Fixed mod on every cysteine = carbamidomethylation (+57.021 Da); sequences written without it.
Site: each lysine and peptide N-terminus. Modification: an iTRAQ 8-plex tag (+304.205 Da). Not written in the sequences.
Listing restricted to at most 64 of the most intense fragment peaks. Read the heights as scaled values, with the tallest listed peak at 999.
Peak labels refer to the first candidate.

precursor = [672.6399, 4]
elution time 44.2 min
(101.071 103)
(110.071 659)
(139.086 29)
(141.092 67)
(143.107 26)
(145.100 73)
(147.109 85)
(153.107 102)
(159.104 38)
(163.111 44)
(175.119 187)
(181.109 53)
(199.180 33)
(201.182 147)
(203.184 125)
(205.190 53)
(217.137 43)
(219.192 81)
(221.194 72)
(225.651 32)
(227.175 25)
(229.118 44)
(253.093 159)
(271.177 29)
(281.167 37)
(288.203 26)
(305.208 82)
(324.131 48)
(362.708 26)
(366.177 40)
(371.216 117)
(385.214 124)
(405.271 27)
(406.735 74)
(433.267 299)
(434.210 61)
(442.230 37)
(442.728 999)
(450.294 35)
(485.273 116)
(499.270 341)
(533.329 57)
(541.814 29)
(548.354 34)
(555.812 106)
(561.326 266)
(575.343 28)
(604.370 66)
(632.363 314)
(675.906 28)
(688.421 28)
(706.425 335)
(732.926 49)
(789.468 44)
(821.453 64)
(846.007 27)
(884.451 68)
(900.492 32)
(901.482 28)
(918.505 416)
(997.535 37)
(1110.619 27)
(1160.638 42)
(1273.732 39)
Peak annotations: y1 +R 175.119; y2 +L 288.203; y4 +FL 548.354; y6 +GT 706.425; y7 +D 821.453; y8 +P 918.505; y9^2 +K 675.906; y10^2 +N 732.926; y11^2 +I 789.468; y12^2 +L 846.007; b1 +Q 433.267; b2 +Q 561.326; b3 +A 632.363; b4^2 +H 385.214; b5 +D 884.451; b5^2 442.728; b6 +L 997.535; b6^2 499.270; b7 +L 1110.619; b7^2 555.812; y2-NH3 271.177; y6-H2O 688.421; y8-H2O 900.492; y8-NH3 901.482; b5-NH3^2 434.210; a1 405.271; a2 533.329; a3 604.370; internal LL-CO 199.180; internal LL 227.175; internal DL 229.118; internal HD 253.093; internal AHD 324.131; internal HDL 366.177; immonium Q 101.071; immonium H 110.071
Candidate sequences:
1. QQAHDLLINKPDGTFLLR | 99%
Modified residues: only the fixed ones
Elemental formula: C107[13C]14H199N33[15N]2O33
Monoisotopic mass: 2686.5380 Da
Cleavages seen: 15 of 17

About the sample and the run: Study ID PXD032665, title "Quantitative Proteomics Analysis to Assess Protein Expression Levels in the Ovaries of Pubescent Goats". The biological source of the sample is Capra hircus. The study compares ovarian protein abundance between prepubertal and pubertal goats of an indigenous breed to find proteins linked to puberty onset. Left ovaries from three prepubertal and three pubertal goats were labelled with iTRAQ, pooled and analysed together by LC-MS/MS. Recorded for this sample: strain: Anhui white goat; material: ovary; itraq mix: prepubertal and pubertal ovaries. Enzymatic digestion was performed using trypsin. Note that the instrument was Q Exactive HF.